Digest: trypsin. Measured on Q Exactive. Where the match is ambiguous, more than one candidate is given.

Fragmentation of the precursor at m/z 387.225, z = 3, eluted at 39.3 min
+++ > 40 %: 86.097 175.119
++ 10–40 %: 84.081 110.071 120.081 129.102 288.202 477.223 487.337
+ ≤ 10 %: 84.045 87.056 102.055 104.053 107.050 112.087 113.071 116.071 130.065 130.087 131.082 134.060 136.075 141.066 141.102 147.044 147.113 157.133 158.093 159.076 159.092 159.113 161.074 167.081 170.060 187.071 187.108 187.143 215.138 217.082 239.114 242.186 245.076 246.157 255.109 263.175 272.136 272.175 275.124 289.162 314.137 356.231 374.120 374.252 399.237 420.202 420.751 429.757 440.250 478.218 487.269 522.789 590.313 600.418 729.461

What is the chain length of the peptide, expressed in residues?
It has 10 residues.

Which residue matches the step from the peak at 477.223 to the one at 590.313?
Spacing 113.090 -> leucine or isoleucine (L/I), residue mass 113.084.

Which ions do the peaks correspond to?
175.119 y1 +R | 289.162 y2 +N | 420.202 y3 +M | 477.223 y4 +G | 239.114 y4++ | 590.313 y5 +L | 242.186 b2 +LK | 158.093 y1-NH3 | 272.136 y2-NH3 | 187.143 int. TL-CO | 215.138 int. TL | 84.081 imm. K-NH3 | 86.097 imm. L/I | 87.056 imm. N | 104.053 imm. M | 112.087 imm. R-NH3

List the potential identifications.
  LKTLNLGMNR	firm

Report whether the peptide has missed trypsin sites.
1 skipped, after K2.